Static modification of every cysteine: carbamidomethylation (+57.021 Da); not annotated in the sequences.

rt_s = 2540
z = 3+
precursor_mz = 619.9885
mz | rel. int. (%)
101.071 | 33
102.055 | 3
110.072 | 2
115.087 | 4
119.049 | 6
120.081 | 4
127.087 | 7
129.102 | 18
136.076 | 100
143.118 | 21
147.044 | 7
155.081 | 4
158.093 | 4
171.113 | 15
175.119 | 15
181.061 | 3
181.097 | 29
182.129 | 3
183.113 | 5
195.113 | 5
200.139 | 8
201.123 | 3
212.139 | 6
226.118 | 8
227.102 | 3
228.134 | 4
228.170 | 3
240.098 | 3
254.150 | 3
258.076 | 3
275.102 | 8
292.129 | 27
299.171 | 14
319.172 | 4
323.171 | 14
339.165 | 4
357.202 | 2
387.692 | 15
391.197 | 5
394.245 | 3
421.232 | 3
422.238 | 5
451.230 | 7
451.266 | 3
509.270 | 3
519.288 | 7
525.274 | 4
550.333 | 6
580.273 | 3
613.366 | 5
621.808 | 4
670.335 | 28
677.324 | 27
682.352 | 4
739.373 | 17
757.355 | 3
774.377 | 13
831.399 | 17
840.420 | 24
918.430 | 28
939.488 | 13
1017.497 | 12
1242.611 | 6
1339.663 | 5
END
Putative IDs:
#1 YQVKPPQVSGPPEFER [0.99]
Modifications: none; Elemental formula: C85H128N22O25; Error: +0.8 ppm; Cleavages seen: 13 of 15; Measured neutral mass: 1856.944 Da; Order taken from the database: Y1-Q2, F14-E15
Labelled peaks: immonium Q (101.071); immonium E (102.055); immonium F (120.081); internal GP-CO (127.087); immonium Y (136.076); internal GP (155.081); y1-NH3 (158.093); y1 (175.119); internal PP (195.113); internal QV-CO (200.139); y3 2+ (226.118); internal PE (227.102); internal QV (228.134); internal VK (228.170); b2-NH3 (275.102); b2 (292.129); internal PPQ (323.171); y5 2+ (339.165); b6 2+ (357.202); y6 2+ (387.692); b3 (391.197); b7 2+ (421.232); internal PPQV (422.238); y3 (451.230); internal KPPQ (451.266); internal PPQVS (509.270); b4 (519.288); y4 (580.273); y11 2+ (621.808); y12 2+ (670.335); y5 (677.324); y6-NH3 (757.355); y6 (774.377); y7 (831.399); y8 (918.430); y9 (1017.497); y11 (1242.611); y12 (1339.663)

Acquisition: Taxon: Synechococcus elongatus PCC 7942 = FACHB-805. Recorded for this sample: strain: PCC 7942; material: isolated thylakoid membranes; genotype: wild type; medium: BG11; treatment: growth light (40 µmol photons m-2 s-1); time: 14 days. Proteins were digested with trypsin. Acquired on Q Exactive.